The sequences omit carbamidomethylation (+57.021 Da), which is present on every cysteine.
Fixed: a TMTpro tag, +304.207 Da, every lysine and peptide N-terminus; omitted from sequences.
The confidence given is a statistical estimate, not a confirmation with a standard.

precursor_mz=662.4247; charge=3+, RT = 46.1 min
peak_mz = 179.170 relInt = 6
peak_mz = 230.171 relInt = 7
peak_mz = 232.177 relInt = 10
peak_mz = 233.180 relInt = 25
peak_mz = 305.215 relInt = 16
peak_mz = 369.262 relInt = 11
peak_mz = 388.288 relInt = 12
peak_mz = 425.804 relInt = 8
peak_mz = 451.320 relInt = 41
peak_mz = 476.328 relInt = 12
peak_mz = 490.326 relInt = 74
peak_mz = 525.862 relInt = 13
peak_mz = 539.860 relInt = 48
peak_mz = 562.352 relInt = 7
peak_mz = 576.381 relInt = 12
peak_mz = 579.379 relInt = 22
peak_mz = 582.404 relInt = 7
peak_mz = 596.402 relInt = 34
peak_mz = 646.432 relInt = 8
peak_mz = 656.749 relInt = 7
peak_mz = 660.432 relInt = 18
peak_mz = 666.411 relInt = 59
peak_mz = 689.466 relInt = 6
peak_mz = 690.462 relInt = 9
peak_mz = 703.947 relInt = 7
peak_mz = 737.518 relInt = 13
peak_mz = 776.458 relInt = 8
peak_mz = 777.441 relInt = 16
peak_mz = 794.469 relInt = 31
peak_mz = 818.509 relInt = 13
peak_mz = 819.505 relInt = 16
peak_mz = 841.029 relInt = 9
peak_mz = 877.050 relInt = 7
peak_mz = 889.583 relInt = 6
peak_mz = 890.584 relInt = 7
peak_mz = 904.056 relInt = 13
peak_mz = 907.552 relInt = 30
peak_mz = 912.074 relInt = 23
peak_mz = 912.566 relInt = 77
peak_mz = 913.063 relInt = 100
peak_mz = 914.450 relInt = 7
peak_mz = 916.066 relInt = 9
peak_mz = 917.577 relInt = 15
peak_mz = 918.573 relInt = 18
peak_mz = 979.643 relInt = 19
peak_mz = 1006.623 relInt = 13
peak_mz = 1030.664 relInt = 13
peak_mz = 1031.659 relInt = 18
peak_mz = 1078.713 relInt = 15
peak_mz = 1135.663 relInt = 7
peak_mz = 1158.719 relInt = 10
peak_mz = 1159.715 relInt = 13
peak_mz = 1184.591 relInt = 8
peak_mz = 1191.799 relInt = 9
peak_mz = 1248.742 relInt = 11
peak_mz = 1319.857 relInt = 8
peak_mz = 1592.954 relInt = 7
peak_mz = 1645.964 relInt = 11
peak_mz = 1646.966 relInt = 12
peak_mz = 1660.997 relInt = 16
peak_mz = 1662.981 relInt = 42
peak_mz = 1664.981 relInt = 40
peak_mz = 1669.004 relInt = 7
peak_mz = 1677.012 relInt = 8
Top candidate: KLEVLQSQK [secure, 99%]
PTMs: only the fixed ones | Calculated mass: 1984.2502 Da | Precursor mass error: +1.0 ppm | Bonds covered: 8 of 8 | From protein: Tyrosine-protein phosphatase non-receptor type 6 (PTPN6, P29350) | Position in protein: 522-530 | Observed mass: 1984.252 Da
Ion assignments: {"y(1)": 451.320, "y(2)": 579.379, "y(3)": 666.411, "y(4)": 794.469, "y(5)": 907.552, "y(6)": 1006.623, "y(7)": 1135.663, "y(8)": 1248.742, "b(1)": 737.518, "b(1)^2": 369.262, "b(2)^2": 425.804, "b(3)": 979.643, "b(3)^2": 490.326, "b(4)": 1078.713, "b(4)^2": 539.860, "b(5)": 1191.799, "b(5)^2": 596.402, "b(6)": 1319.857, "b(6)^2": 660.432, "b(7)^2": 703.947, "y(2)-NH3": 562.352, "y(4)-H2O": 776.458, "y(4)-NH3": 777.441, "p-NH3^3": 656.749, "whole tag": 305.215}

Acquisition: Source organism: Homo sapiens. Sample conditions: material: cells. The protease here was trypsin. Fragmented using HCD.